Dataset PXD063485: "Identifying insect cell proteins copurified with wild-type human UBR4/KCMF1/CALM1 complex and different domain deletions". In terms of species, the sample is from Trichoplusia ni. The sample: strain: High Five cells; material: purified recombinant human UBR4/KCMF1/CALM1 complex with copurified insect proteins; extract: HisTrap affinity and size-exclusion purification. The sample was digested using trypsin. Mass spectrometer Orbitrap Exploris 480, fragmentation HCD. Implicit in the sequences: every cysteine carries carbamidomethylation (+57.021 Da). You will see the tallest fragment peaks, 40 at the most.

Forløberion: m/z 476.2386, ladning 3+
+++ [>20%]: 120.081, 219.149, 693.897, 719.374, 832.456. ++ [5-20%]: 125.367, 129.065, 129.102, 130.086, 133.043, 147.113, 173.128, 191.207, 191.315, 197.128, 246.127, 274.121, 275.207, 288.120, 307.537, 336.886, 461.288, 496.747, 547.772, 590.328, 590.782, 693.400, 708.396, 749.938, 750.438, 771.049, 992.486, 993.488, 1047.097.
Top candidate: VFSTCIEEWKK, probability 99%
Chemical formula: C65H99N15O19S; Share of listed intensity explained: 62%; Cleavages seen: 8 of 10; Source protein: Calcineurin-binding protein cabin-1-like (LOC113502141, A0A7E5WF59); Organism: Trichoplusia ni
Identified fragments: 120.081 F immonium, 129.102 y1-18, 130.086 y1-17, 133.043 C(cam) immonium, 147.113 y1, 219.149 a2, 246.127 int. CI-28, 274.121 int. CI, 275.207 y2, 461.288 y3, 496.747 y7^2, 590.328 y4, 590.782 y9^2, 719.374 y5, 832.456 y6, 992.486 y7, 993.488 y7 isotope